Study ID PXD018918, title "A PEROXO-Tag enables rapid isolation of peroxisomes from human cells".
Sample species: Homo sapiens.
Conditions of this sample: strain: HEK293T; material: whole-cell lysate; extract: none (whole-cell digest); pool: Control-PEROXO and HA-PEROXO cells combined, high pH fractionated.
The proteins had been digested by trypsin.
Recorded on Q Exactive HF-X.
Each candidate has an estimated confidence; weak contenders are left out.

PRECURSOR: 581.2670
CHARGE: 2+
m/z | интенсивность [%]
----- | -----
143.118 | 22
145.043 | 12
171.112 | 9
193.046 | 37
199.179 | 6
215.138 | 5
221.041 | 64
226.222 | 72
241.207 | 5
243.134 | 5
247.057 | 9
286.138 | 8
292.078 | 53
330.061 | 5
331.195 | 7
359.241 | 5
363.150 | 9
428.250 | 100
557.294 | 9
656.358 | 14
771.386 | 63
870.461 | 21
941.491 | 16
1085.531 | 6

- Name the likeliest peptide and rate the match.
  1. C[+45.9877]AAVDVEPPSK | 99%

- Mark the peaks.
  143.118 internal AV-CO; 171.112 internal AV; 193.046 a2; 221.041 b2; 286.138 internal AVD; 292.078 b3; 331.195 y3; 428.250 y4; 557.294 y5; 656.358 y6; 771.386 y7; 870.461 y8; 941.491 y9

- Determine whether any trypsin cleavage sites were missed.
  Missed cleavages: none.